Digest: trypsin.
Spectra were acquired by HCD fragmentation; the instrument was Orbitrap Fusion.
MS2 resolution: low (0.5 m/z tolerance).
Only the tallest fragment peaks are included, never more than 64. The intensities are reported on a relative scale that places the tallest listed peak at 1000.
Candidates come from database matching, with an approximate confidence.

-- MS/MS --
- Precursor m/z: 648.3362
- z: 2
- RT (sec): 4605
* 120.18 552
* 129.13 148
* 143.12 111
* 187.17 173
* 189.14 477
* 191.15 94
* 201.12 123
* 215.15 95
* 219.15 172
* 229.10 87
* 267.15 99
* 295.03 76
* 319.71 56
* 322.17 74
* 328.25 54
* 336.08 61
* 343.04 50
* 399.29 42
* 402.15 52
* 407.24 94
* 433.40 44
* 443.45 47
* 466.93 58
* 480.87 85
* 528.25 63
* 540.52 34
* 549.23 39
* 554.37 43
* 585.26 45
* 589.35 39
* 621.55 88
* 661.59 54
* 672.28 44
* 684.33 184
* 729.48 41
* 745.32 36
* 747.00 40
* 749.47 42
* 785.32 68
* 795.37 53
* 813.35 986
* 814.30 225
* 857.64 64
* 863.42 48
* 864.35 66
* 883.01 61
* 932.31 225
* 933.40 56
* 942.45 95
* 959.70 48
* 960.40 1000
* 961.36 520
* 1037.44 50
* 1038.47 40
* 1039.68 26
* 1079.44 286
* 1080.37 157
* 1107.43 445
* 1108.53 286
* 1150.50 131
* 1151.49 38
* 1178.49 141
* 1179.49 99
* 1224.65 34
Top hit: ERIEGVEFFAV (firm)
Modified residues: none | Molecular formula: C60H90N14O18 | Precursor error: +1.6 ppm | Intensity explained: 63% | Bonds covered: 8 of 10 | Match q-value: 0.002 | Cleavage: one end was not made by the enzyme | Residues whose order the peaks leave open: E1-I3
Interpreted peaks: {"immonium F": 120.18, "y2": 189.14, "y3": 336.08, "b3": 399.29, "b7++": 407.24, "b8++": 480.87, "b4": 528.25, "b5": 585.26, "b6": 684.33, "a7": 785.32, "b7-H2O": 795.37, "b7": 813.35, "b7 M+1": 814.30, "b8-H2O": 942.45, "b8": 960.40, "b8 M+1": 961.36, "b9": 1107.43, "b9 M+1": 1108.53, "a10": 1150.50, "b10": 1178.49, "b10 M+1": 1179.49}